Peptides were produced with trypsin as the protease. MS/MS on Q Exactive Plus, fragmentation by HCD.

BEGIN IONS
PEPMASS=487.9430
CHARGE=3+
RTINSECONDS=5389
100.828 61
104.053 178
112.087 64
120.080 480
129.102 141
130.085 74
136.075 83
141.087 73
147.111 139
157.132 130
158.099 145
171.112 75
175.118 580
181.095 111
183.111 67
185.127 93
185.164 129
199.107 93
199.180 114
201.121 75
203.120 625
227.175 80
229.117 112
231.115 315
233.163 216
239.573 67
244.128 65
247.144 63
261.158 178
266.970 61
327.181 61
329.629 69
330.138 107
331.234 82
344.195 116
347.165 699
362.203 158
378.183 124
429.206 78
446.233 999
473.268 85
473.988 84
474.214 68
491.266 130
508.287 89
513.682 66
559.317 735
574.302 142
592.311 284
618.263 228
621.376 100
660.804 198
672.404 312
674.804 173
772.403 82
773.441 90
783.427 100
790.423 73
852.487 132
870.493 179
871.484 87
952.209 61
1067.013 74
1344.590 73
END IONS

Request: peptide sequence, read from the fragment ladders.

The precursor has m/z 487.9430 and charge 3+, which gives a neutral mass of 1460.807 Da.

The y ions, taken from the C-terminus, build up from water plus a proton (19.018):
y1 175.118: +156.100 = R
y3 347.165: +172.047 = a mass that would fit D + G
y4 446.233: +99.068 = V
y5 559.317: +113.084 = L/I
y6 672.404: +113.087 = L/I
y7 773.441: +101.037 = T
y8 870.493: +97.052 = P
What is left from the last y ion to MH+: 591.32 = a stretch of undetermined residues

b series, read from the N-terminus, beginning at a proton (1.007):
b2 231.115: +230.108 = a mass that would fit E + T, or M + V
b3 378.183: +147.068 = F
b4 491.266: +113.083 = L/I
b5 592.311: +101.045 = T

These steps get as far as (230.108 Da)FLTPTLLV(172.047 Da)R, leaving the gaps open. L is written for L/I.

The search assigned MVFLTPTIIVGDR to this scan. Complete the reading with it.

MV accounts for the 230.108 gap (calc. 230.109).
GD accounts for the 172.047 gap (calc. 172.048).
Calculated mass 1460.806 Da; observed 1460.807 Da.

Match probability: 99%
Matched peaks: 175.12 = y1, 347.17 = y3, 446.23 = y4, 559.32 = y5, 672.40 = y6, 773.44 = y7, 870.49 = y8, 231.12 = b2, 378.18 = b3, 491.27 = b4, 592.31 = b5, 330.14 = y3-NH3, 429.21 = y4-NH3, 852.49 = y8-H2O, 574.30 = b5-H2O, 772.40 = b7-H2O, 203.12 = a2, 171.11 = internal TP-CO, 181.10 = internal TP-H2O, 199.11 = internal TP, 199.18 = internal II-CO, 227.18 = internal II, 233.16 = internal FL-CO, 247.14 = internal VF, 261.16 = internal FL, 344.20 = internal FLT-H2O, 362.20 = internal FLT, 104.05 = immonium M, 112.09 = immonium R-NH3, 120.08 = immonium F